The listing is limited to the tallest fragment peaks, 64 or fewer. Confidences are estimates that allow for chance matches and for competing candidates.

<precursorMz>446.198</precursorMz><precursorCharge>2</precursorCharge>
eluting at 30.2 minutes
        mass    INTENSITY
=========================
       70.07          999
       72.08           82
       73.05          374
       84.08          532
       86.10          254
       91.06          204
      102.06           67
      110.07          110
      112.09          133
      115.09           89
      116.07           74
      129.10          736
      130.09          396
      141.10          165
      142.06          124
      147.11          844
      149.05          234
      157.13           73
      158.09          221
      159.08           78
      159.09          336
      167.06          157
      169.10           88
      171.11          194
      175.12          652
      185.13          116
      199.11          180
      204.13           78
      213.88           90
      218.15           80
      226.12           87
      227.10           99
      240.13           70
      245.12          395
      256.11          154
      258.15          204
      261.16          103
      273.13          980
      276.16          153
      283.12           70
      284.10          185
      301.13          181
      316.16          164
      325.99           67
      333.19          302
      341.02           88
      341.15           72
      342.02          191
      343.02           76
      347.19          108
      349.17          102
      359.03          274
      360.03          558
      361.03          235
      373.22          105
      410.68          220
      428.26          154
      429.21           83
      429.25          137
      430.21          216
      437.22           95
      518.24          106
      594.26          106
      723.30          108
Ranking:
1. APENMSDK	99%
Modified residues: none; Intensity explained: 32%; Bonds covered: 5 of 7; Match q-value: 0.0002; Neutral mass: 890.381 Da; Residues whose order the peaks leave open: N4-M5, S6-D7
Peak annotations:
147.11,y1
349.17,y3
594.26,y5
723.30,y6
410.68,y7^2
169.10,b2
129.10,y1-H2O
130.09,y1-NH3
141.10,a2
341.15,internal PEN
70.07,P immonium
84.08,K-NH3 immonium
102.06,E immonium

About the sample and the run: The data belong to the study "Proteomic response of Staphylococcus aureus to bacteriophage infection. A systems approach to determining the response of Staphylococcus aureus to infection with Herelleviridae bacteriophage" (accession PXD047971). Source species: Staphylococcus aureus. The sample: strain: SA191REV (sequence type 239); material: cells; medium: LB. Proteolytic enzyme: trypsin. Recorded on Q Exactive HF.